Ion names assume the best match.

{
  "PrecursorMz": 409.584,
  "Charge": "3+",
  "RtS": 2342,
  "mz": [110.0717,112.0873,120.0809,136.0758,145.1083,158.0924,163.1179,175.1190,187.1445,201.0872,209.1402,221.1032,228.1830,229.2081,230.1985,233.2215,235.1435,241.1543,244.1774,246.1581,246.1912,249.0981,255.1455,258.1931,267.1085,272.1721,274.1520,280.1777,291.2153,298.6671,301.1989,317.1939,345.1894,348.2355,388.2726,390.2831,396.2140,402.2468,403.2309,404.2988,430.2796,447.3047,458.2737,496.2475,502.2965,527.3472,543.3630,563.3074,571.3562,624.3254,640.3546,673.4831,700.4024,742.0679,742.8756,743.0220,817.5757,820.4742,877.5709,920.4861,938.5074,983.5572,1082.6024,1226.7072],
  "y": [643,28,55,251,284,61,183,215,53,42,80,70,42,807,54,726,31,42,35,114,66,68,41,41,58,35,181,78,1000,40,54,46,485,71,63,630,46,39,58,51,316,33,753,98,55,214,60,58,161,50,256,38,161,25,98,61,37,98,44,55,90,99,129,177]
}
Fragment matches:
y1 +K(itraq4)	291.2153
y2 +V	390.2831
y3 +H	527.3472
b1 +(itraq4)-E	274.1520
b2 +A	345.1894
b3 +L	458.2737
b4 +L	571.3562
b5 +E	700.4024
a1	246.1581
a2	317.1939
a3	430.2796
a4	543.3630
int. EH-H2O	249.0981
int. EH	267.1085
imm(H)	110.0717
whole tag	145.1083
First choice: (itraq4)-EALLEHVK(itraq4)
Confidence in the match: firm, 99%
Bonds covered: 7 of 7
Protein: UDP-N-acetylmuramoylalanine--D-glutamate ligase (murD, Q5F6L6)
Protein positions: 295-302
Protein's organism: Neisseria gonorrhoeae
Stretches of unproven order: none

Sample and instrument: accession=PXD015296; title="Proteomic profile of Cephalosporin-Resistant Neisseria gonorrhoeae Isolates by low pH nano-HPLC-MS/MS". In terms of species, the sample is from Neisseria gonorrhoeae. Sample details: material: cells; medium: GC agar; time: 20 h growth; extract: whole-cell lysate, tryptic peptides; itraq channels: reference strain ATCC 49226 (114) and three cephalosporin-resistant clinical isolates (115, 116, 117). The protease used was trypsin. Acquired on Q Exactive.